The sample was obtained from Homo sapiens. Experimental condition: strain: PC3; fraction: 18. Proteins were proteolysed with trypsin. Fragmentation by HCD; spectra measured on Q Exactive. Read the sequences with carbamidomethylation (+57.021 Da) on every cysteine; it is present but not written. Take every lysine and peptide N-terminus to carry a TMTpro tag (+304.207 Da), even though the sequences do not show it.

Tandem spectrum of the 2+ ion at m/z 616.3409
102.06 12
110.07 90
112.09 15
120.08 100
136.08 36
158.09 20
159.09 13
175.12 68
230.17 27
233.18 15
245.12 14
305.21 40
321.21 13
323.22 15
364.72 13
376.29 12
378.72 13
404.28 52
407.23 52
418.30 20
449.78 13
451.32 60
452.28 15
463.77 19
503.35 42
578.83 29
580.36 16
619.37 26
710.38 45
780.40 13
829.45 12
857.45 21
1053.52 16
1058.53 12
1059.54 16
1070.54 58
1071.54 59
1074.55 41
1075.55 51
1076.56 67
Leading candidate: FGSNFLSR
Confidence: almost certain, 99%
Calculated mass: 1230.6682 Da | Error: -0.7 ppm | Bond coverage: 4 of 7 | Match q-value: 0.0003 | Protein match: Arf-GAP with SH3 domain, ANK repeat and PH domain-containing protein 1 (ASAP1, Q9ULH1) | Residues: 102-109 | Taxon: Homo sapiens | Measured neutral mass: 1230.667 Da
Identified fragments: immonium R-NH3 112.09, immonium F 120.08, y1-NH3 158.09, y1 175.12, y2-NH3 245.12, intact tag 305.21, b1 452.28, b4 710.38, y7 780.40, a5 829.45, b5 857.45